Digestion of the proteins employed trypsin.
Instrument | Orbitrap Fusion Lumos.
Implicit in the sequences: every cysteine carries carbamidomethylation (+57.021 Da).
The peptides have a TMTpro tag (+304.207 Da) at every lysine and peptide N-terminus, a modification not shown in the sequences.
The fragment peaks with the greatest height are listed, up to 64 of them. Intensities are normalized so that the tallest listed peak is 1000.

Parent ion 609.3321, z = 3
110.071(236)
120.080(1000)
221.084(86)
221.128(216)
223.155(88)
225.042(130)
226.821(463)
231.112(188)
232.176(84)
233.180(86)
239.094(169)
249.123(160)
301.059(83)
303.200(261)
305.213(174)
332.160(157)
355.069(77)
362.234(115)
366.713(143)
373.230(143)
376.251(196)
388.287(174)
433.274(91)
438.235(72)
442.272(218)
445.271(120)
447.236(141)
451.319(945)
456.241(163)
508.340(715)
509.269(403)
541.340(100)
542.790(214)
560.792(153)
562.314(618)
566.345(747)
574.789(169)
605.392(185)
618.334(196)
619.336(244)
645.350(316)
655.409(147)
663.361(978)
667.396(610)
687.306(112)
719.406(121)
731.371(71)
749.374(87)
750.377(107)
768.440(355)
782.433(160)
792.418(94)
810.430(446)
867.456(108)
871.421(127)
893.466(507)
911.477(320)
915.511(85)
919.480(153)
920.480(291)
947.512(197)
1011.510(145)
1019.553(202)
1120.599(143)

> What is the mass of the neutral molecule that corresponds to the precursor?
Subtract 1.00728 from the m/z and multiply the result by 3: 1824.974 Da.

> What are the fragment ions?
{"y1 +K": 451.319, "y2 +D": 566.345, "y3 +T": 667.396, "y4 +T": 768.440, "y5 +F": 915.511, "b1 +A": 376.251, "b2 +G": 433.274, "b3 +Q(deam)": 562.314, "b4 +T": 663.361, "b5 +F": 810.430, "b6 +T": 911.477, "b4-18": 645.350, "b5-18": 792.418, "b6-18": 893.466, "a5": 782.433, "int. TF-28": 221.128, "int. TF-18": 231.112, "int. TF": 249.123, "immonium F": 120.080, "tag ion": 305.213}

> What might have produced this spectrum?
AGQ(deam)TFTFTTDK, 99%

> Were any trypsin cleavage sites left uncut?
Zero missed sites.

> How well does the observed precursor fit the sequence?
-0.5 ppm, based on a calculated m/z of 609.3324.